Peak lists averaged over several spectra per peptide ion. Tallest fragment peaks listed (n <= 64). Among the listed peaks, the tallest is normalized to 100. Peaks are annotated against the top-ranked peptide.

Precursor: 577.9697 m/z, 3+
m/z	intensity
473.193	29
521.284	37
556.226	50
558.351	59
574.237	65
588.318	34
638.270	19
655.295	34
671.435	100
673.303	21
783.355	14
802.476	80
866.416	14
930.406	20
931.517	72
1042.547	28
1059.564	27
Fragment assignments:
m/z 558.351: y5
m/z 671.435: y6 +L
m/z 802.476: y7 +M
m/z 931.517: y8 +E
m/z 1059.564: y9 +Q
m/z 473.193: b4
m/z 574.237: b5 +T
m/z 673.303: b6 +V
m/z 930.406: b8 +QE
m/z 1042.547: y9-NH3
m/z 521.284: y9-H2O^2
m/z 556.226: b5-H2O
m/z 655.295: b6-H2O
m/z 783.355: b7-H2O
Top hit: TNEQTVQEMLNLAIK [99%]
Modified residues: none
Molecular formula: C73H126N20O26S
Matched intensity: 90%
Stretches of unproven order: T1-Q4, N11-K15

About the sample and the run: Origin (species): Zea mays. Fragmentation by CID.